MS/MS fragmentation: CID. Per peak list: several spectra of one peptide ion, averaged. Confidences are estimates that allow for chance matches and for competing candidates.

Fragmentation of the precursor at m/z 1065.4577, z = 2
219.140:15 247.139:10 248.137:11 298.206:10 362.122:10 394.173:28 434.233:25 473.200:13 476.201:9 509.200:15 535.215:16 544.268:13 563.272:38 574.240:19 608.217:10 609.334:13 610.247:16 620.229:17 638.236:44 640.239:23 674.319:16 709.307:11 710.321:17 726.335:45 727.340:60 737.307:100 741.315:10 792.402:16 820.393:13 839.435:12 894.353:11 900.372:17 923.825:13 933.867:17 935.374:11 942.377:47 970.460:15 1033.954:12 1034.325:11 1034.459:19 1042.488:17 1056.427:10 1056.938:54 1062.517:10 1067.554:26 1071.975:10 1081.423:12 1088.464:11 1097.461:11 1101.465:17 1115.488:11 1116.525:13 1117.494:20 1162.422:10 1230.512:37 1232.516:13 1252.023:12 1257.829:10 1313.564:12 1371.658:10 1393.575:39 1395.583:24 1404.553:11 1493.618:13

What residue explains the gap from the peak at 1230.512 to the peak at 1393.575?
The interval measures 163.063 and matches tyrosine (Y), residue mass 163.063.

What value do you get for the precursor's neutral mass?
From (m/z − 1.00728) × 2 we get 2128.901 Da.

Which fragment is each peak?
y3 +WTK at 434.233; y4 +E at 563.272; y5 +Y at 726.335; y8 +M(+15.99)EL at 1115.488; y9 +D at 1230.512; y10 +Y at 1393.575; y14^2+ at 942.377; b2 +FV at 247.139; b3 +M(+15.99) at 394.173; b4 +D at 509.200; b5 +E at 638.236; b6 +V at 737.307; b7 +Y at 900.372; b9 +DM(+15.99) at 1162.422; b11 +EL at 1404.553; y5-NH3 at 709.307; y8-H2O at 1097.461; y14-NH3^2+ at 933.867; b5-CH4SO at 574.240; b5-H2O at 620.229; a5 at 610.247; parent-H2O^2+ at 1056.427; parent-NH3^2+ at 1056.938

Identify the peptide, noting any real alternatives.
FVM(+15.99)DEVYDM(+15.99)ELYEWTK (99%)